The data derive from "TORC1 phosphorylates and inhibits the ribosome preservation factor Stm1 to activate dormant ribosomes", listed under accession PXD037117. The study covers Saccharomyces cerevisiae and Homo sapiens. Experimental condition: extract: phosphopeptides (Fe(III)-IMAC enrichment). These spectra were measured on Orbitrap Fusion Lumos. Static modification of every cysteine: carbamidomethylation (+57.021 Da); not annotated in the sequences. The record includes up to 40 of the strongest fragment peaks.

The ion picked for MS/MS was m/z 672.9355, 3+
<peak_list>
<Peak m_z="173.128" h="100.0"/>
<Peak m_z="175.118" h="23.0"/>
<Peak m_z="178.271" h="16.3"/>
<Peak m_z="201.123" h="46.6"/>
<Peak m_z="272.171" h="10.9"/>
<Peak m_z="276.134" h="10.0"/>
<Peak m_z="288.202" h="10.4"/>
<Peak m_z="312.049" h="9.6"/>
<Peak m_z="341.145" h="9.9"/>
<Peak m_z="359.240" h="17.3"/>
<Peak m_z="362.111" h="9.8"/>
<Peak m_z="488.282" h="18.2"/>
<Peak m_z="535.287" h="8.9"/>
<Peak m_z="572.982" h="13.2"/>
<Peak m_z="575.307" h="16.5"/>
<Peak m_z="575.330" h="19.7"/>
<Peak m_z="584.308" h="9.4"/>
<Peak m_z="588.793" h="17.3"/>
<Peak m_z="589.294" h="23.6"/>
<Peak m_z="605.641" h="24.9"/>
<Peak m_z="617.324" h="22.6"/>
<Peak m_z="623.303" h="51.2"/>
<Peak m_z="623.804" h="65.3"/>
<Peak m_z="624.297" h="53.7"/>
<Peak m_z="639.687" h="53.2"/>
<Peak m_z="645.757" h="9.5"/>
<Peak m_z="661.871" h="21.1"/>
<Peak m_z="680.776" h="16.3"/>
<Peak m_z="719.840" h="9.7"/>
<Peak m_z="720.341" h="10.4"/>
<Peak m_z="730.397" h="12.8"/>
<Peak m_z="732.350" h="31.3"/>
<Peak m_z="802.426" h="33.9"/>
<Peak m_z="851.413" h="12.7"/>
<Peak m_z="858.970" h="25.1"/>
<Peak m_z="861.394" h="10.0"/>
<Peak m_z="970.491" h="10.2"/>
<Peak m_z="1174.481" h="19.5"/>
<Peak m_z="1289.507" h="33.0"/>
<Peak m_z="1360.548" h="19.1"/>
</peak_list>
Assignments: a_2 at 173.128, y_1 at 175.118, b_2 at 201.123, y_2 at 288.202, y_3 at 359.240, y_4 at 488.282, y_5 at 617.324, y_12-H3PO4²⁺ at 680.776, y_6 at 732.350, y_7 at 861.394, y_10-H3PO4 at 1174.481, y_11-H3PO4 at 1289.507, y_12-H3PO4 at 1360.548
Best match: SLEASAADES[Phospho]DEDEEAIR
ID confidence: probable
PTMs: phosphorylation on S10 | Cleavages seen: 8 of 17 | Precursor neutral mass: 2015.785 Da | Order not fixed by the main ion series: S1-L2, E3-D11